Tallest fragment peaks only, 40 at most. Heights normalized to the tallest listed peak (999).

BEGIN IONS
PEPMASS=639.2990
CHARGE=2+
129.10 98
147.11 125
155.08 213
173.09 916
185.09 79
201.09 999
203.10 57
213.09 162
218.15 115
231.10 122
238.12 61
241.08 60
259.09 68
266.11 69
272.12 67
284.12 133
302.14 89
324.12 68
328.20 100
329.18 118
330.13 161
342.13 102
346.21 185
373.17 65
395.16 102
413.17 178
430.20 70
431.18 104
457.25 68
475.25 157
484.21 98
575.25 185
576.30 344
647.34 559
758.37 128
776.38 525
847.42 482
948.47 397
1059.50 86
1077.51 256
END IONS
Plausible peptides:
1. AEETAEATEQAK (confidence 0.99)
PTMs: none
Monoisotopic mass: 1276.5783 Da
Precursor mass error: +4.0 ppm
Cleavages seen: 10 of 11
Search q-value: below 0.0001
Measured neutral mass: 1276.583 Da
Order not fixed by the main ion series: A1-E2
Peak labels: 147.11 = y1, 218.15 = y2, 346.21 = y3, 475.25 = y4, 576.30 = y5, 647.34 = y6, 776.38 = y7, 847.42 = y8, 948.47 = y9, 1077.51 = y10, 201.09 = b2, 330.13 = b3, 431.18 = b4, 129.10 = y1-18, 328.20 = y3-18, 329.18 = y3-17, 758.37 = y7-18, 1059.50 = y10-18, 413.17 = b4-18, 484.21 = b5-18, 173.09 = a2, 302.14 = a3, 203.10 = int ET-28, 213.09 = int ET-18, 231.10 = int ET, 241.08 = int EE-18, 259.09 = int EE, 272.12 = int AEA, 373.17 = int TAEA, 430.20 = int ATEQ

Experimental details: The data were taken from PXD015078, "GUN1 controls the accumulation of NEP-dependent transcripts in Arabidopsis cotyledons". Sample organism: Arabidopsis thaliana. The protease here was trypsin. The mass spectrometer used for acquisition was Q Exactive.